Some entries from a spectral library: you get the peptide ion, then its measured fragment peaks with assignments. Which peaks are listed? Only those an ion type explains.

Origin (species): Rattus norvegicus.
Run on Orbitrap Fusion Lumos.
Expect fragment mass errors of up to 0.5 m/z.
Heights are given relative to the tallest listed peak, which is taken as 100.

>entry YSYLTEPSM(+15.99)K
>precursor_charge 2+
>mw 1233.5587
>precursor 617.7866
[478.14,100](y4)  [414.15,86](b3)  [129.12,56](y1-H2O)  [223.09,52](a2)
[396.14,34](b3-H2O)  [708.40,33](y6)  [479.12,31](y4 isotope)  [460.23,26](y4-H2O)
[251.06,26](b2)  [233.21,25](b2-H2O)  [294.15,23](y2)  [147.03,23](y1)
[690.28,18](y6-H2O)  [757.27,16](b6)  [709.29,16](y6 isotope)  [821.32,14](y7)
[381.07,14](y3)
Confidence: 0.99

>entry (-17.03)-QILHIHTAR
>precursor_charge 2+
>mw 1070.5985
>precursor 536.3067
[597.29,100](y5)  [484.19,97](y4)  [475.21,70](b4)  [175.12,50](y1)
[367.85,41](y6^2)  [734.33,37](y6)  [299.14,32](y5^2)  [485.15,29](y4 isotope)
[347.19,29](y3)  [598.25,23](y5 isotope)  [588.32,19](b5)  [735.32,17](y6 isotope)
[527.26,14](prec-H2O^2)  [466.16,13](y4-H2O)  [246.19,12](y2)
Confidence: 0.99